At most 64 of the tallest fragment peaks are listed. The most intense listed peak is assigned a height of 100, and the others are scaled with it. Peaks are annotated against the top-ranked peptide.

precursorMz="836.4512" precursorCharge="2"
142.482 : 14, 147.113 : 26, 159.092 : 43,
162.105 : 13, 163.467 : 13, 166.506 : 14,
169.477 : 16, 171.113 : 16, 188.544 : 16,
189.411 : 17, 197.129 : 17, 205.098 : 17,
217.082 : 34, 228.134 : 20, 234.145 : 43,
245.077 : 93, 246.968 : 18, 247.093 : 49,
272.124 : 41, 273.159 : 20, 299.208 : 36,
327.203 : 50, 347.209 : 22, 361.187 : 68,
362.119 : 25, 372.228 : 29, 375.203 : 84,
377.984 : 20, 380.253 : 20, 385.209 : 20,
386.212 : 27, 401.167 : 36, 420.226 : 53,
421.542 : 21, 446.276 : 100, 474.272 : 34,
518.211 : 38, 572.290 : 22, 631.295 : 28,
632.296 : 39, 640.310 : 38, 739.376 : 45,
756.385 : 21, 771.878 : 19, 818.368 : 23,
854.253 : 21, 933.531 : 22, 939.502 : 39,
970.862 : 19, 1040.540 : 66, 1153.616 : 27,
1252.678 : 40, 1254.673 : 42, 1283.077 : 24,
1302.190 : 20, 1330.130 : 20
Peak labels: 147.113 y1, 234.145 y2, 420.226 y3, 640.310 y5, 739.376 y6, 939.502 y8, 1040.540 y9, 1153.616 y10, 1254.673 y11, 933.531 b9, 1252.678 b12, 159.092 immonium W
Best candidate: KSTTTITSIVGYWSK
Conf.: secure, 99%
Other candidates: nothing close
Mods: none
Formula: C76H122N18O24
Monoisotopic mass: 1670.8879 Da
Intensity explained: 27%
Backbone bonds with an ion: 9 of 14
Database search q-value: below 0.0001
Species: Flavobacterium johnsoniae

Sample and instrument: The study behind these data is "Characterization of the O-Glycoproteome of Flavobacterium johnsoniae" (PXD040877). The material is from Flavobacterium johnsoniae UW101. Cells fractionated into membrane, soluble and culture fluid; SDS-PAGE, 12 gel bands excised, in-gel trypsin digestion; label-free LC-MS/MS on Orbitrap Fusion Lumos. Recorded for this sample: strain: UW101; extract: SDS-PAGE gel bands, trypsin digest. Digestion was done with trypsin. Instrument | Orbitrap Fusion Lumos.